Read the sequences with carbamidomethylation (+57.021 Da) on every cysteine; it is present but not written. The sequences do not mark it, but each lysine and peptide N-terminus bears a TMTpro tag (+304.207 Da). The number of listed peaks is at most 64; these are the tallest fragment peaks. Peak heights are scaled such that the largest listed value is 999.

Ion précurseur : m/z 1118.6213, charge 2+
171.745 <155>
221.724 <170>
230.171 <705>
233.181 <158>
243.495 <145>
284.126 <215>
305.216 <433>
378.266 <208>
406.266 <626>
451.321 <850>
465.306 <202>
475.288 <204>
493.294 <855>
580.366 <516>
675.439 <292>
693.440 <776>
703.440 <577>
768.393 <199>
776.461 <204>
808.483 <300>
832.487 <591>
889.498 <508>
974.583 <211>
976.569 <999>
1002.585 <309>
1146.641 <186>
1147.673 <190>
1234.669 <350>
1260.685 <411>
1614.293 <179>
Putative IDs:
1) TSPIEGLSGNPADLEK (confident, 99%)
Modified residues: only the fixed ones
Chemical formula: C85[13C]14H164N20[15N]4O33
Calculated mass: 2235.2244 Da
Precursor mass error: +1.6 ppm
Share of listed intensity explained: 80%
Backbone bonds with an ion: 12 of 15
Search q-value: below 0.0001
Protein match: Plasma membrane calcium-transporting ATPase 4 (Atp2b4, Q6Q477)
Species: Mus musculus
Observed mass: 2235.228 Da
Stretches of unproven order: P3-I4, S8-G9, P11-A12
Peak identities: internal PAD 284.126 | intact tag 305.216 | a1 378.266 | b1 406.266 | y1 451.321 | a2 465.306 | b2-H2O 475.288 | b2 493.294 | y2 580.366 | y3-H2O 675.439 | y3 693.440 | b4 703.440 | y4 808.483 | b5 832.487 | b6 889.498 | y6 976.569 | b7 1002.585 | b9 1146.641 | y9 1234.669 | b10 1260.685

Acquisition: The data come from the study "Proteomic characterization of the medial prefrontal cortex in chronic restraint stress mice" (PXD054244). The sample was sourced from Mus musculus. Sample details: material: medial prefrontal cortex. Peptides were generated by digestion with trypsin. Measured on Orbitrap Fusion Lumos.